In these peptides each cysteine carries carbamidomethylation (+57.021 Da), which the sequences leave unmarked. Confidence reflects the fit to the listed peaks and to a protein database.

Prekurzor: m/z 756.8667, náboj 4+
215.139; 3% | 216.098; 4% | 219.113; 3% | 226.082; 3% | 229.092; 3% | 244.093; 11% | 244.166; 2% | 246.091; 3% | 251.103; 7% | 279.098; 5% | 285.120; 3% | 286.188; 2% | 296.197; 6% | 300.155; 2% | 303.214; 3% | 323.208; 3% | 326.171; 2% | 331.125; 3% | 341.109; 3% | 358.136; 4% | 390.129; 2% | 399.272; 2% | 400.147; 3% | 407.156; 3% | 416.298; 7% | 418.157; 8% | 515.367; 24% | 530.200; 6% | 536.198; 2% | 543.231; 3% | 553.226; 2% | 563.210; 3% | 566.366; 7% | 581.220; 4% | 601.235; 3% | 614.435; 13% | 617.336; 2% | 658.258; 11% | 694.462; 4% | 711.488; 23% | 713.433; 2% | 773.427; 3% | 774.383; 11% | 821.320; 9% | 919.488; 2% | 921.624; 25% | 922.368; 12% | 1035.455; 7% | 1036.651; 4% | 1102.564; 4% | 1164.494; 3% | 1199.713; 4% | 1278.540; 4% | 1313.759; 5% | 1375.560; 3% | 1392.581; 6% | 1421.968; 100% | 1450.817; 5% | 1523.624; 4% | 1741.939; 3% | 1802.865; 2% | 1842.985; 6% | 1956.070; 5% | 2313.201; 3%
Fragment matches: y2 +KR 303.214; y3 +L 416.298; y4 +V 515.367; y5 +V 614.435; y6 +P 711.488; y8 +PI 921.624; y9 +D 1036.651; y10 +Y 1199.713; y11 +N 1313.759; y12 +H 1450.817; y15 +YGA 1741.939; y16 +T 1842.985; y17 +L 1956.070; y20 +NNE 2313.201; b4 418.157; b5 +Y 581.220; y2-NH3 286.188; y3-NH3 399.272; y6-NH3 694.462; b3-H2O 285.120; b4-H2O 400.147; b5-H2O 563.210; a5 553.226; internal PVV 296.197; internal DPI 326.171; internal SQD 331.125; internal NNE 358.136; internal QDY 407.156; internal HNYD 530.200
Matches:
  SSQDYMNNELTYGAHNYDPIPVVLKR	0.99
Modified residues: none | Chemical formula: C133H202N36O43S | Error: -2.3 ppm | Intensity explained: 42% | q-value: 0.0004 | Order taken from the database: S1-D4, N7-E9, Y12-A14, P19-I20, K25-R26

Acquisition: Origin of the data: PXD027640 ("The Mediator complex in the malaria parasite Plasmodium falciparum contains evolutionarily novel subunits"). Source organism: Plasmodium falciparum 3D7. Sample conditions: strain: 3D7; genotype: PfMed31 HA-tagged; treatment: bait: PfMed31-HA. Enzyme used for proteolysis: trypsin. Source instrument: Q Exactive.